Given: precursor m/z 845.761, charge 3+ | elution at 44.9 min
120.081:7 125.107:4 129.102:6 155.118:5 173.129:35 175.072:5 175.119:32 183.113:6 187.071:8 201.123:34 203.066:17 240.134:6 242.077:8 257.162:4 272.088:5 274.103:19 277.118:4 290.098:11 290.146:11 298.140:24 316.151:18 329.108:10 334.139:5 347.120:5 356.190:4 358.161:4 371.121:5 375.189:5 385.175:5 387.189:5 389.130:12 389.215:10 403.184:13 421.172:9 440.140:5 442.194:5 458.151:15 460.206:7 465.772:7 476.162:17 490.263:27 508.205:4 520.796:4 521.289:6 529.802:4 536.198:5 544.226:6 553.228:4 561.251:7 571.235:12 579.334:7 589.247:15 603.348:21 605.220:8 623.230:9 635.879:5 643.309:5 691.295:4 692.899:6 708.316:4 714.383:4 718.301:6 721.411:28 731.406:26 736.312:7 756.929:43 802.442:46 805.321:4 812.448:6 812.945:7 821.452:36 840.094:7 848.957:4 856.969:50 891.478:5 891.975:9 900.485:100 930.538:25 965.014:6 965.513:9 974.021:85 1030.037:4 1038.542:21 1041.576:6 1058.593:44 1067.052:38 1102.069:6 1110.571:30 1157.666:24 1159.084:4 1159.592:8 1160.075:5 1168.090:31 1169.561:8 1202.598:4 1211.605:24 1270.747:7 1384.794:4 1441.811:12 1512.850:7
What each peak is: 175.119 [y1]; 290.146 [y2]; 389.215 [y3]; 490.263 [y4]; 603.348 [y5]; 731.406 [y6]; 802.442 [y7]; 930.538 [y8]; 465.772 [y8 2+]; 1058.593 [y9]; 529.802 [y9 2+]; 1157.666 [y10]; 579.334 [y10 2+]; 1270.747 [y11]; 635.879 [y11 2+]; 1384.794 [y12]; 692.899 [y12 2+]; 1441.811 [y13]; 721.411 [y13 2+]; 1512.850 [y14]; 756.929 [y14 2+]; 821.452 [y15 2+]; 856.969 [y16 2+]; 900.485 [y17 2+]; 974.021 [y18 2+]; 1038.542 [y19 2+]; 1067.052 [y20 2+]; 1110.571 [y21 2+]; 1168.090 [y22 2+]; 1211.605 [y23 2+]; 201.123 [b2]; 316.151 [b3]; 403.184 [b4]; 460.206 [b5]; 589.247 [b6]; 736.312 [b7]; 714.383 [y6-NH3]; 1041.576 [y9-NH3]; 520.796 [y9-H2O 2+]; 521.289 [y9-NH3 2+]; 812.448 [y15-H2O 2+]; 812.945 [y15-NH3 2+]; 891.478 [y17-H2O 2+]; 891.975 [y17-NH3 2+]; 965.014 [y18-H2O 2+]; 965.513 [y18-NH3 2+]; 1030.037 [y19-NH3 2+]; 1159.084 [y22-H2O 2+]; 1202.598 [y23-H2O 2+]; 183.113 [b2-H2O]; 298.140 [b3-H2O]; 385.175 [b4-H2O]; 442.194 [b5-H2O]; 571.235 [b6-H2O]; 718.301 [b7-H2O]; 173.129 [a2]; 375.189 [a4]; 561.251 [a6]; 840.094 [prec-NH3 3+]; 175.072 [SD-CO internal]; 187.071 [GE internal]; 203.066 [SD internal]; 257.162 [QK internal]; 272.088 [SDS-H2O internal]; 274.103 [SGE internal]; 277.118 [EF internal]; 290.098 [SDS internal]; 334.139 [GEF internal]; 347.120 [SDSG internal]; 356.190 [AGNL internal]; 389.130 [DSGE internal]; 421.172 [SGEF internal]; 120.081 [immonium F]; 1159.592 [y22-H2O 2+ 13C]
Leading candidate: LSDSGEFSAEAGNLVQKAQLTVDR (0.99)
Molecular formula: C107H175N31O40; Monoisotopic mass: 2534.2613 Da; Explained intensity: 88%; Bonds covered: 23 of 23; Observed mass: 2534.261 Da; Residues whose order the peaks leave open: none

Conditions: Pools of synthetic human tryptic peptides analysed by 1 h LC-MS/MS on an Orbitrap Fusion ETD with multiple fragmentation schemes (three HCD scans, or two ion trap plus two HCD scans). Which fragmentation method? HCD. Source: synthetic peptides.